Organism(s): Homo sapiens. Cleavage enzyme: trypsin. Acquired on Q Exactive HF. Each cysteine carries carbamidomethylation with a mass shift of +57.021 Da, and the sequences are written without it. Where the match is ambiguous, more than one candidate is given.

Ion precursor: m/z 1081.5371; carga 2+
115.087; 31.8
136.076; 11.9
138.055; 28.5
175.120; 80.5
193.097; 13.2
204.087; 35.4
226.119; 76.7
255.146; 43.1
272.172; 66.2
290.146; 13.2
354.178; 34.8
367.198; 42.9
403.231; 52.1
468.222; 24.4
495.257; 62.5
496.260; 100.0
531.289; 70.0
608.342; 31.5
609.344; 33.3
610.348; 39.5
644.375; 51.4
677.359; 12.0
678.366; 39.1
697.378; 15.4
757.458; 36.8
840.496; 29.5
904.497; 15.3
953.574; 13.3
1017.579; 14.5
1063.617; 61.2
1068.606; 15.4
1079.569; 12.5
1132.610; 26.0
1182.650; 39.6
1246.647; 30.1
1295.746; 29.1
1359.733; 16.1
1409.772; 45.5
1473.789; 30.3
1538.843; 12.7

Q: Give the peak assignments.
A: y1+ = 175.12; y2+ = 290.15; y3+ = 403.23; y4+ = 531.29; y5+ = 644.38; y6+ = 757.46; y7+ = 904.50; y8+ = 1017.58; y9+ = 1132.61; y10+ = 1246.65; y11+ = 1359.73; y12+ = 1473.79; y7-CH4SO+ = 840.50; y8-CH4SO+ = 953.57; y9-CH4SO+ = 1068.61; y10-CH4SO+ = 1182.65; y12-CH4SO+ = 1409.77; a2+ = 193.10; internal-PQQ = 354.18; internal-PQQN = 468.22; immonium Y = 136.08

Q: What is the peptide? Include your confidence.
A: GYDPQQNLNDLM(ox)LLQLDR
ID confidence: 99%

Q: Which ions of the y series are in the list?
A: y1, y2, y3, y4, y5, y6, y7, y8, y9, y10, y11 and y12.

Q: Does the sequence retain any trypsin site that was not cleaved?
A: None were missed.